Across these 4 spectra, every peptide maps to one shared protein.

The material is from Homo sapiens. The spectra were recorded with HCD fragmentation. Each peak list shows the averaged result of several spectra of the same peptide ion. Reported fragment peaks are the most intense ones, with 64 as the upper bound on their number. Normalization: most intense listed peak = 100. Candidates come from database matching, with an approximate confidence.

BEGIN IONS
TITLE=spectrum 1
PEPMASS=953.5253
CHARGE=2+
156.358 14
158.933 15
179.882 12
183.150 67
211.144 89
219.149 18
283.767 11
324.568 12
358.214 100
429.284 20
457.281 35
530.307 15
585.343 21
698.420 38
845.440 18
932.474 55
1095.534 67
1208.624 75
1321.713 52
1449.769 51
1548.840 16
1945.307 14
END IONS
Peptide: PLFVQLLYSSVENIQR [secure]
Annotation: 183.150 is a2; 211.144 is b2; 358.214 is b3; 429.284 is a4; 457.281 is b4; 530.307 is y4; 585.343 is b5; 698.420 is b6; 845.440 is y7; 932.474 is y8; 1095.534 is y9; 1208.624 is y10; 1321.713 is y11; 1449.769 is y12; 1548.840 is y13

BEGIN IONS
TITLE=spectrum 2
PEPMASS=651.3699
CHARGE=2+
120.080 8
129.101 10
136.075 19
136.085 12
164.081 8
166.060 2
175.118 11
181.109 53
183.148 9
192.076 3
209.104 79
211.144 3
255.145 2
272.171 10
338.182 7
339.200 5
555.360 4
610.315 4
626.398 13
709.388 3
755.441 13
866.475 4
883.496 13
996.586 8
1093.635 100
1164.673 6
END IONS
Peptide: HAPLQEAAVIPR [secure]
Annotation: 175.118 is y1; 181.109 is a2; 183.148 is internal-PL-CO; 209.104 is b2; 211.144 is internal-PL; 255.145 is y2-NH3; 272.171 is y2; 339.200 is internal-PLQ; 555.360 is y5; 610.315 is internal-PLQEAA; 626.398 is y6; 755.441 is y7; 866.475 is y8-NH3; 883.496 is y8; 996.586 is y9; 1093.635 is y10; 1164.673 is y11

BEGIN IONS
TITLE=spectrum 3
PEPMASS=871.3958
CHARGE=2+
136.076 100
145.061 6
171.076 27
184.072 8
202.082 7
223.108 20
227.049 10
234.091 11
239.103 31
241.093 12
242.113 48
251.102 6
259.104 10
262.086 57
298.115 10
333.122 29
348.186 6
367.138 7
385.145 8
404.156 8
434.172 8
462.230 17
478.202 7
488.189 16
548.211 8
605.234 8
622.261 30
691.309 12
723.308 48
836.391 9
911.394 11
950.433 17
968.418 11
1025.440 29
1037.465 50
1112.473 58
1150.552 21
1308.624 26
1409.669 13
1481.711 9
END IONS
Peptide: TC(cam)ATGTLSNLTC(cam)NNSK [secure]
Annotation: 184.072 is internal-SN-H2O; 202.082 is internal-SN; 234.091 is a2; 262.086 is b2; 333.122 is b3; 348.186 is y3; 434.172 is b4; 462.230 is y4; 605.234 is y5-NH3; 622.261 is y5; 723.308 is y6; 836.391 is y7; 950.433 is y8; 1037.465 is y9; 1150.552 is y10; 1308.624 is y12; 1409.669 is y13

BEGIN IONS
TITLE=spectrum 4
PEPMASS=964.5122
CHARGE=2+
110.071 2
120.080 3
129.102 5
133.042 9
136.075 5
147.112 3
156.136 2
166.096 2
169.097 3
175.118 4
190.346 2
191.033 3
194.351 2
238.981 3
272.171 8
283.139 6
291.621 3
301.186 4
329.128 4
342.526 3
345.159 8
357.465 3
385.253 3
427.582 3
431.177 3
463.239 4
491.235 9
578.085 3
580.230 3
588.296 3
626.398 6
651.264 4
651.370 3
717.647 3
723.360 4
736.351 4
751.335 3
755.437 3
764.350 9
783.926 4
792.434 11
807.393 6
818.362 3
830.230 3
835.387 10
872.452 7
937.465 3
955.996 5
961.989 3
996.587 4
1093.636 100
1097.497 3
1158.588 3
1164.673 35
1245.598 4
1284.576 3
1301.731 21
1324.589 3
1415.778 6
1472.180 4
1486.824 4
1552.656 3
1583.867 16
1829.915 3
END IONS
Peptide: ALC(cam)PANHAPLQEAAVIPR [secure]
Annotation: 110.071 is immonium H; 133.042 is immonium C(cam); 169.097 is internal-PA; 175.118 is y1; 272.171 is y2; 283.139 is internal-PAN; 329.128 is internal-C(cam)PA; 345.159 is b3; 385.253 is y3; 491.235 is internal-PANHA; 588.296 is internal-PANHAP; 626.398 is y6; 651.370 is y12++; 736.351 is a7; 755.437 is y7; 764.350 is b7; 783.926 is y15-NH3++; 792.434 is y15++; 807.393 is a8; 818.362 is b8-NH3; 835.387 is b8; 872.452 is y16++; 955.996 is precursor-NH3++; 996.587 is y9; 1093.636 is y10; 1164.673 is y11; 1301.731 is y12; 1415.778 is y13; 1486.824 is y14; 1583.867 is y15

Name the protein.
Junction plakoglobin (JUP, P14923).

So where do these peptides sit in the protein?
TCATGTLSNLTCNNSK (409-424), ALCPANHAPLQEAAVIPR (509-526), HAPLQEAAVIPR (515-526), PLFVQLLYSSVENIQR (587-602).

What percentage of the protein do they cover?
50 of 745 residues covered (7%).